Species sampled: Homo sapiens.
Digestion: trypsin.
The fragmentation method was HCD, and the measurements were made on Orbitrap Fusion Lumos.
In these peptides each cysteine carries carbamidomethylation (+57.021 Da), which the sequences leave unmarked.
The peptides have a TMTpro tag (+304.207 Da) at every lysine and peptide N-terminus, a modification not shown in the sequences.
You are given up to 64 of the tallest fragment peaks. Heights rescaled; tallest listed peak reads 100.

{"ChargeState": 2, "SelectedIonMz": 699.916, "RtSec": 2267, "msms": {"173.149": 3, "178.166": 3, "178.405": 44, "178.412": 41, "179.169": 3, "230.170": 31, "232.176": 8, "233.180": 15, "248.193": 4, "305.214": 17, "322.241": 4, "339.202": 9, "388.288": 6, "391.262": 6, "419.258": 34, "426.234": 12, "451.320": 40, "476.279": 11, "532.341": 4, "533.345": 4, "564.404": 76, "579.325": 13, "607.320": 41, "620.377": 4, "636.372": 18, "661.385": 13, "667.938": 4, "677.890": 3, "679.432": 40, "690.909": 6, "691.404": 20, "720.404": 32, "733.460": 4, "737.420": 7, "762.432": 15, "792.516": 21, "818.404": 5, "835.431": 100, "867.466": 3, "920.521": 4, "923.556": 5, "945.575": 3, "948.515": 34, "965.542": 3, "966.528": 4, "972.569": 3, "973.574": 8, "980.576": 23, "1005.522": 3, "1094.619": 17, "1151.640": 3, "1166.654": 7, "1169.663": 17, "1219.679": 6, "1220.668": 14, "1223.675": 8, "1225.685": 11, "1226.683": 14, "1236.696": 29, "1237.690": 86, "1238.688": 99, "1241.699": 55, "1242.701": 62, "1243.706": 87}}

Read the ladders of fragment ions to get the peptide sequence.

The precursor is at m/z 699.916, its charge is 2+, and its neutral mass is 1397.817 Da.

From a start of water plus a proton (19.018), the y ions read from the C-terminal end:
y1 451.320: +432.302 = K(+304.21)
y2 564.404: +113.084 = L/I
y3 679.432: +115.028 = D
y4 792.516: +113.084 = L/I
y5 923.556: +131.040 = M
y6 980.576: +57.020 = G
Spacing between the final y ion and MH+: 418.25 = N with the terminal +304.21

The b ions, taken from the N-terminus, build up from a proton (1.007):
b1 419.258: +418.251 = N with the terminal +304.21
b2 476.279: +57.021 = G
b3 607.320: +131.041 = M
b4 720.404: +113.084 = L/I
b5 835.431: +115.027 = D
b6 948.515: +113.084 = L/I
The gap from the last b ion to the whole peptide (MH+, less water) is 432.30, which corresponds to K(+304.21)

This spectrum was matched to NGMIDLK, which has a computed mass of 1397.820 Da. The steps do not tell L from I, so the letters chosen there are not shown by the ladders.

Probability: 99%
Peak assignments:
835.431 b5
564.404 y2
607.320 b3
451.320 y1
679.432 y3
948.515 b6
419.258 b1
720.404 b4
980.576 y6
792.516 y4
691.404 parent-NH3²⁺
305.214 whole tag
579.325 a3
476.279 b2
391.262 a1
690.909 parent-H2O²⁺
818.404 b5-NH3
923.556 y5
920.521 a6